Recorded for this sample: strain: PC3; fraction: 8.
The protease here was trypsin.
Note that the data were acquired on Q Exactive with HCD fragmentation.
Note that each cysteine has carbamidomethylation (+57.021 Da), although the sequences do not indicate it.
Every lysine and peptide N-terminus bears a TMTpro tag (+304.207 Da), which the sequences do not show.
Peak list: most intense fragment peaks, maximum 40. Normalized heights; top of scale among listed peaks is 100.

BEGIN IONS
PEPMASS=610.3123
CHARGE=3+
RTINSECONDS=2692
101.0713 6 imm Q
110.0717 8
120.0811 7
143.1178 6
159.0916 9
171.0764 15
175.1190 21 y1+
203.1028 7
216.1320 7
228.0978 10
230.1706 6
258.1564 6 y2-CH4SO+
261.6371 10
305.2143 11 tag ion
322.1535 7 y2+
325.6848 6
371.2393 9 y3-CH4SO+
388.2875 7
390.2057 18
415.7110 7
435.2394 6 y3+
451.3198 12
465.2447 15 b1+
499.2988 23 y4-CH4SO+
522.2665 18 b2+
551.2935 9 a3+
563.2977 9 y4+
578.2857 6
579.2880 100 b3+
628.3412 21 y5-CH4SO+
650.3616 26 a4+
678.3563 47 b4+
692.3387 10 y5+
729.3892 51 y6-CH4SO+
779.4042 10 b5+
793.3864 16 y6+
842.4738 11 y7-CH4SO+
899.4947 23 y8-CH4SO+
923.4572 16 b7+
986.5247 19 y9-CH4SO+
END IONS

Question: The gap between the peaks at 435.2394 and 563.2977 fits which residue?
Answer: Between the peaks lies a gap of 128.0583, matching glutamine (Q), for which the residue mass is 128.0586.

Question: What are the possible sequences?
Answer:
#1 CGGVTSGLTEQLM[Oxidation]R (99%)

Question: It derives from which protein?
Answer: Cytotoxic granule associated RNA binding protein TIA1 (TIA1, P31483), residues 218 to 231.

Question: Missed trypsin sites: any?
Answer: Missed sites: 0.

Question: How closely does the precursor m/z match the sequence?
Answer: The mass error is +0.4 ppm, as the calculated m/z is 610.3121.